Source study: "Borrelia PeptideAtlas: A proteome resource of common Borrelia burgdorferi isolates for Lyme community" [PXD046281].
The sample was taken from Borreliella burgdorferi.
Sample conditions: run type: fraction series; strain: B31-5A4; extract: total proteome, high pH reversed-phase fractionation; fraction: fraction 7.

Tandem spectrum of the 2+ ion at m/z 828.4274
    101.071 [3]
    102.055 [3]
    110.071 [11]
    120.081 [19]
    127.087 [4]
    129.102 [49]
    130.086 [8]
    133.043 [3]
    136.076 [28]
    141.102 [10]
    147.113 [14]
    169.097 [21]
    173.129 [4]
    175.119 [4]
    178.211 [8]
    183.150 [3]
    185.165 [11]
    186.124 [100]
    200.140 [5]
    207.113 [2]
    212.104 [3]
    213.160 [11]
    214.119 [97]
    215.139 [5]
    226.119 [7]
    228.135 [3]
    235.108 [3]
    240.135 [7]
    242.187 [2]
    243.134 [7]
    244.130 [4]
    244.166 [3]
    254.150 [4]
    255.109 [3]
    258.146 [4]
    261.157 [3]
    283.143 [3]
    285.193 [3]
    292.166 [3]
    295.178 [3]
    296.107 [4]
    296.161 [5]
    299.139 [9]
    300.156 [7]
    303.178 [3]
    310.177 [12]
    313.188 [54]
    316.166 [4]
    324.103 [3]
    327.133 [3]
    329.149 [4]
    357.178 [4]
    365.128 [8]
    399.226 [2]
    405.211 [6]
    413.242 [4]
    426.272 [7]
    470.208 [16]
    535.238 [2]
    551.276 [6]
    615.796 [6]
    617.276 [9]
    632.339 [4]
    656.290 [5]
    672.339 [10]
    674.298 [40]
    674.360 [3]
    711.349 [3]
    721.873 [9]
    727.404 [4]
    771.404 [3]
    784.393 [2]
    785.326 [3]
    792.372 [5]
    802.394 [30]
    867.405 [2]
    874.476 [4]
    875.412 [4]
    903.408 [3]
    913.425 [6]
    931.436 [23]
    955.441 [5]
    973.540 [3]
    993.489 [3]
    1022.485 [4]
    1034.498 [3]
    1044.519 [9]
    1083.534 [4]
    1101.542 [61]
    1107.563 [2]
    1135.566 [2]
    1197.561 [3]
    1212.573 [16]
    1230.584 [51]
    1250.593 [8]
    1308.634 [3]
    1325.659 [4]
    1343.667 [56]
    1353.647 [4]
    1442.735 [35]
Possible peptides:
#1 NVVLEGLEKGFC(+57.02)YK, firm, 99%
Molecular formula: C75H118N18O22S
Precursor error: +0.8 ppm
Share of listed intensity explained: 79%
Backbone bonds with an ion: 13 of 13
Order not fixed by the main ion series: none
Annotation:
  147.113 y1
  310.177 y2
  470.208 y3
  617.276 y4
  674.298 y5
  802.394 y6
  931.436 y7
  1044.519 y8
  1101.542 y9
  551.276 y9++
  1230.584 y10
  615.796 y10++
  1343.667 y11
  672.339 y11++
  1442.735 y12
  721.873 y12++
  771.404 y13++
  214.119 b2
  313.188 b3
  426.272 b4
  129.102 y1-H2O
  130.086 y1-NH3
  292.166 y2-H2O
  913.425 y7-H2O
  1083.534 y9-H2O
  1212.573 y10-H2O
  1325.659 y11-H2O
  295.178 b3-H2O
  296.161 b3-NH3
  186.124 a2
  285.193 a3
  185.165 int. VL-CO
  213.160 int. VL
  215.139 int. LE-CO
  240.135 int. EK-H2O
  243.134 int. LE
  258.146 int. EK
  296.107 int. C(+57.02)Y-CO
  300.156 int. LEG
  324.103 int. C(+57.02)Y
  365.128 int. GFC(+57.02)
  399.226 int. VLEG
  413.242 int. LEGL
  102.055 imm. E
  120.081 imm. F
  133.043 imm. C(cam)
  136.076 imm. Y